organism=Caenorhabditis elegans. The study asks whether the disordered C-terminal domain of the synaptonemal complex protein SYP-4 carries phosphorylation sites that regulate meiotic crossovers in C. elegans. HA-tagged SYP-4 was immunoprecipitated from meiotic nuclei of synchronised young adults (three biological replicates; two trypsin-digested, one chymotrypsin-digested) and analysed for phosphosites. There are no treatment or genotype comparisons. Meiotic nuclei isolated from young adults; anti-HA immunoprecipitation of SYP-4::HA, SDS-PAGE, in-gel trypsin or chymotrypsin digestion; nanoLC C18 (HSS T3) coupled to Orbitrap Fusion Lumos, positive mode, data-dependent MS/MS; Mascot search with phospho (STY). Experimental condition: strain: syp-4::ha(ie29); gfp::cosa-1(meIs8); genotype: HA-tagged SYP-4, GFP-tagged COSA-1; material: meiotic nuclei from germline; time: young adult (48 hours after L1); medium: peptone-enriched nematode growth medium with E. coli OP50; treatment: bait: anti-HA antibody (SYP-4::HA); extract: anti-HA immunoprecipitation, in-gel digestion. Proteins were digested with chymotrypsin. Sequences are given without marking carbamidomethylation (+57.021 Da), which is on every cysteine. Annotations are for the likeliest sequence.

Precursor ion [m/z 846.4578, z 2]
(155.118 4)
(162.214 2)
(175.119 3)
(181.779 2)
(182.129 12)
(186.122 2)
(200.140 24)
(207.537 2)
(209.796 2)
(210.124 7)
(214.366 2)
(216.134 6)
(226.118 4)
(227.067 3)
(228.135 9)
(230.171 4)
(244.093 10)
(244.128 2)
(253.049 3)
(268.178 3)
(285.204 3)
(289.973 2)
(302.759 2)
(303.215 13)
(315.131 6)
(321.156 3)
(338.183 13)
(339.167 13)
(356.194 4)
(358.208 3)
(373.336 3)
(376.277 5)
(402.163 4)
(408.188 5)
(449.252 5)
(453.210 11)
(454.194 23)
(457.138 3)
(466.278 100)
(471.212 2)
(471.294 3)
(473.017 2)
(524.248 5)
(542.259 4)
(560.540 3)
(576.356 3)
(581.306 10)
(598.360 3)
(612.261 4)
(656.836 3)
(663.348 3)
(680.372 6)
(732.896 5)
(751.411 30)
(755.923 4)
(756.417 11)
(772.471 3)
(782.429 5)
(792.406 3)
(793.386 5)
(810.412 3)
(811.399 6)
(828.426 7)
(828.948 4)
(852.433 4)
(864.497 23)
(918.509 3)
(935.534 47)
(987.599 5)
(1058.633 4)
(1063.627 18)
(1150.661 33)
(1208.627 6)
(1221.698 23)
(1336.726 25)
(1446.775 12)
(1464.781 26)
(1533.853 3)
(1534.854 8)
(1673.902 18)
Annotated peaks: [(338.18, "y2 +RY"), (466.28, "y3 +K"), (581.31, "y4 +D"), (680.37, "y5 +V"), (751.41, "y6 +A"), (864.50, "y7 +I"), (935.53, "y8 +A"), (1063.63, "y9 +K"), (1150.66, "y10 +S"), (1221.70, "y11 +A"), (1336.73, "y12 +D"), (1464.78, "y13 +Q"), (732.90, "y13^2"), (782.43, "y14^2 +V"), (228.14, "b2 +QV"), (356.19, "b3 +Q"), (542.26, "b5 +DA"), (828.43, "b8 +SKA"), (755.92, "b14^2"), (321.16, "y2-NH3"), (449.25, "y3-NH3"), (663.35, "y5-NH3"), (918.51, "y8-NH3"), (1446.78, "y13-H2O"), (210.12, "b2-H2O"), (339.17, "b3-NH3"), (453.21, "b4-H2O"), (454.19, "b4-NH3"), (524.25, "b5-H2O"), (612.26, "b6-NH3"), (810.41, "b8-H2O"), (811.40, "b8-NH3"), (1208.63, "b12-H2O"), (200.14, "a2"), (216.13, "int(SK)"), (244.09, "int(QD)"), (244.13, "int(DK)"), (285.20, "int(KR)"), (315.13, "int(QDA)"), (358.21, "int(ASKA)"), (402.16, "int(QDAS)")]
Proposed peptides:
1. QVQDASKAIAVDKRY, probability 99%
Modified residues: none | Theoretical neutral mass: 1690.9002 Da | Precursor error: +0.5 ppm | Explained intensity: 77% | Precursor neutral mass: 1690.901 Da | Residues the ladder does not order: none